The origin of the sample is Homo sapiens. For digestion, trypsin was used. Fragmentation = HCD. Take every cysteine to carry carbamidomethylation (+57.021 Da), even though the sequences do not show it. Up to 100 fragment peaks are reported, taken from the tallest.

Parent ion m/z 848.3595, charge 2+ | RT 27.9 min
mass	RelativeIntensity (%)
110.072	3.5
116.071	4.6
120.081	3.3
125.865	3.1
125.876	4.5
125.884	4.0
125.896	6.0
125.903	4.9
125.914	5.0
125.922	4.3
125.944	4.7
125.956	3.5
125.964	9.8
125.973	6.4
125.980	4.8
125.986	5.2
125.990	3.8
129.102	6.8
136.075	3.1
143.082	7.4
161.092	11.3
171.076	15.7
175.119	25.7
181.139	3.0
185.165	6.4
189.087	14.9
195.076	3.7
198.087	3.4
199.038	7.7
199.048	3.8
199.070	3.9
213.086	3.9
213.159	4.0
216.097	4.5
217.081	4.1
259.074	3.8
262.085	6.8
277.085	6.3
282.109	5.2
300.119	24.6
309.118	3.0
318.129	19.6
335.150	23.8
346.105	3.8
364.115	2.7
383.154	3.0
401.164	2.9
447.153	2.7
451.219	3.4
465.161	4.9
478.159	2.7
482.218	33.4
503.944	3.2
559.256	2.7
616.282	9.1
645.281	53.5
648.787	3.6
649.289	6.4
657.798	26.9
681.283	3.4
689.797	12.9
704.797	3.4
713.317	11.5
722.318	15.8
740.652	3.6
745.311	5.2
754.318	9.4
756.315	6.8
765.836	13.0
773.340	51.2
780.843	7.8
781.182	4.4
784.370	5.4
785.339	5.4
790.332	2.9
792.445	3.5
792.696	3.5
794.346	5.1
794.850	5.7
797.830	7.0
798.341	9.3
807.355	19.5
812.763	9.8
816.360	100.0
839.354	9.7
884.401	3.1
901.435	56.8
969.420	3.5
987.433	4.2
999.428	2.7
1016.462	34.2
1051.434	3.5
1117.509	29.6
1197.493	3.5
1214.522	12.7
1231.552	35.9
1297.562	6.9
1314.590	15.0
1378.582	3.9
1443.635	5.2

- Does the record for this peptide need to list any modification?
  Yes, oxidation on M4.

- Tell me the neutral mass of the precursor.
  Evaluating 2 × (m/z − 1.00728) gives 1694.704 Da.

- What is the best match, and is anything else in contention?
  TSEM[Oxidation]NTDKQYFCR (confidence 99%)

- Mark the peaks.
  816.360,p-CH4SO^2
901.435,y6
645.281,y4
773.340,y5
1231.552,y9
1016.462,y7
482.218,y3
1117.509,y8
657.798,y10-CH4SO^2
175.119,y1
300.119,b3-H2O
335.150,y2
318.129,b3
722.318,y11-CH4SO^2
171.076,b2-H2O
1314.590,y10-CH4SO
189.087,b2
765.836,y12-CH4SO^2
689.797,y10^2
161.092,a2
839.354,p-H2O^2
754.318,y11^2
616.282,y9^2
797.830,y12^2
1297.562,b11-CH4SO
756.315,y5-NH3
262.085,int(M[Oxidation]N)
277.085,int(EM[Oxidation])
745.311,y11-H2O^2
1443.635,y11-CH4SO
465.161,b4
216.097,int(NT)
987.433,b9-CH4SO
217.081,int(SE)
199.070,int(SE-H2O)
1378.582,y10
259.074,int(EM[Oxidation]-H2O)
346.105,int(SEM[Oxidation]-H2O)
1051.434,b9
451.219,y6^2
681.283,b11^2
198.087,int(NT-H2O)
120.081,immonium F
136.075,immonium Y
884.401,y6-NH3
401.164,b4-CH4SO
478.159,int(SEM[Oxidation]N)
999.428,y7-NH3
559.256,y8^2
364.115,int(SEM[Oxidation])
447.153,b4-H2O

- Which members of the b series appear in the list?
  b2, b3, b4, b9 and b11.

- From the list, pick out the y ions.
  y1, y2, y3, y4, y5, y6, y7, y8, y9, y10, y11 and y12.